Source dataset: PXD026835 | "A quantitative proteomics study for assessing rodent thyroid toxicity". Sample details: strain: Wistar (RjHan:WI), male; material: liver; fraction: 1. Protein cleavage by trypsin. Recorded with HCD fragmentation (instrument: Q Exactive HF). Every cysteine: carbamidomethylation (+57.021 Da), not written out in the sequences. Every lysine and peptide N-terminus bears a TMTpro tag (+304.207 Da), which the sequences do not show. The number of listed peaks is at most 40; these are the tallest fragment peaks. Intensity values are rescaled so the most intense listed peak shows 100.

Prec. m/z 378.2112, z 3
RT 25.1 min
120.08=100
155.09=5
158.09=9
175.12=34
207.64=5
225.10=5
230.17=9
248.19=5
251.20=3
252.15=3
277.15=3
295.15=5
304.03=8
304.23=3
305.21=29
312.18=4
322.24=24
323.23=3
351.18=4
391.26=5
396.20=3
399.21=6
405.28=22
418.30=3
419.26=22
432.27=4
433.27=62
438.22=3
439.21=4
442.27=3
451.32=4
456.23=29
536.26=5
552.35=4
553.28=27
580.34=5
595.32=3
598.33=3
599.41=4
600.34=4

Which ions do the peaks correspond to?
175.12 is y1; 312.18 is y2; 399.21 is y3; 456.23 is y4; 553.28 is y5; 277.15 is y5^2; 433.27 is b1; 580.34 is b2; 158.09 is y1-NH3; 295.15 is y2-NH3; 438.22 is y4-H2O; 439.21 is y4-NH3; 536.26 is y5-NH3; 405.28 is a1; 552.35 is a2; 225.10 is SH internal; 120.08 is Imm-F; 305.21 is whole tag

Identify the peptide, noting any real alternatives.
QFPGSHR
Estimated confidence: confident, 99%

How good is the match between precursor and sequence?
The theoretical value, m/z 378.2109, yields a relative error of +0.7 ppm.